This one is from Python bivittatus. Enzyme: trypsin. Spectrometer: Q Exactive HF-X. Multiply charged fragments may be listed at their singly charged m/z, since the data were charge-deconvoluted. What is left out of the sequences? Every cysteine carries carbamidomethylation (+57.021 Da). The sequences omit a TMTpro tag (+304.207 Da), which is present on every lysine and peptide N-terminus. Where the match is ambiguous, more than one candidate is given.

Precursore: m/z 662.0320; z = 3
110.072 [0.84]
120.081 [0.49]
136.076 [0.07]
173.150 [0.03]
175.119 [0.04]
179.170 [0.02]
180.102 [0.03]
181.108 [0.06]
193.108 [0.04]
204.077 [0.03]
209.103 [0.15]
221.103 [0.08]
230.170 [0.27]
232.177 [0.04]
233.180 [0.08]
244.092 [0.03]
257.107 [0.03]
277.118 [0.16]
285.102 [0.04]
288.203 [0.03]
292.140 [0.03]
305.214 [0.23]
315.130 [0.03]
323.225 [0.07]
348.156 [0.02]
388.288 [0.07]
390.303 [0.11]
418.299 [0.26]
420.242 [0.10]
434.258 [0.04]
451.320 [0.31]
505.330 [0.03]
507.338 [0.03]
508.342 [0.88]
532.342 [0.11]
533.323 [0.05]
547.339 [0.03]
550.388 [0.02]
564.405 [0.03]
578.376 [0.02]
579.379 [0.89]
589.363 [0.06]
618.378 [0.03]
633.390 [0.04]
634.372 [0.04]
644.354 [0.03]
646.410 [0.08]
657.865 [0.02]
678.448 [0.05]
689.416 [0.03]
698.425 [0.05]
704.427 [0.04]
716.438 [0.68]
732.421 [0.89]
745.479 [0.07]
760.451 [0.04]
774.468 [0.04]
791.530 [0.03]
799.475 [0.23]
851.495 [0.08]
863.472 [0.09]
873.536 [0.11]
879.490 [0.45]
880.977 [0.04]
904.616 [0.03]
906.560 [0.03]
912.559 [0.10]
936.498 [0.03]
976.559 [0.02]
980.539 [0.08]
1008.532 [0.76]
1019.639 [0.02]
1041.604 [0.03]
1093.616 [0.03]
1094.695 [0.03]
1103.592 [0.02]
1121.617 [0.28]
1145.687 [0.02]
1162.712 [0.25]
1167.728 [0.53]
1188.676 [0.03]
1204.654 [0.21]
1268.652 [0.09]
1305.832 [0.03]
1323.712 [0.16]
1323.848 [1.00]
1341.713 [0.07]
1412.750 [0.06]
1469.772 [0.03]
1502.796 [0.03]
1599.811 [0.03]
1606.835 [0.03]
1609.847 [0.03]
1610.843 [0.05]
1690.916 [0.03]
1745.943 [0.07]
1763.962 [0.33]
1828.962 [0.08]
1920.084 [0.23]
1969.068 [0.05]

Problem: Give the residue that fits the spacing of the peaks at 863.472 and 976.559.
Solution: The gap is 113.087, which matches leucine or isoleucine (L/I), residue mass 113.084.

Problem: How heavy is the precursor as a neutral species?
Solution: 1983.074 Da, i.e. (m/z − 1.00728) × 3.

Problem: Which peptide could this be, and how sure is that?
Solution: INEAFELM[+15.9949]HAGK
P(correct): 0.99
Alternatives: none

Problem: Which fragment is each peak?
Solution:
110.072 → imm. H
120.081 → imm. F
181.108 → internal HA-CO
209.103 → internal HA
244.092 → internal NE
257.107 → internal M[+15.9949]H-CO
277.118 → internal FE
285.102 → internal M[+15.9949]H
305.214 → cleaved tag
315.130 → internal NEA
348.156 → internal EAF
390.303 → a1
418.299 → b1
451.320 → y1
508.342 → y2
532.342 → b2
579.379 → y3
633.390 → a3
644.354 → b3-NH3
698.425 → y4-H2O
704.427 → a4
716.438 → y4
732.421 → b4
799.475 → y5-CH4SO
851.495 → a5
863.472 → y5
879.490 → b5
912.559 → y6-CH4SO
976.559 → y6
980.539 → a6
1008.532 → b6
1041.604 → y7-CH4SO
1093.616 → a7
1121.617 → b7
1188.676 → y8-CH4SO
1204.654 → b8-CH4SO
1268.652 → b8
1323.712 → y9
1341.713 → b9-CH4SO
1412.750 → b10-CH4SO
1469.772 → b11-CH4SO
1502.796 → y11-CH4SO

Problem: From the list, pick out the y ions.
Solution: y1, y2, y3, y4, y5, y6 and y9.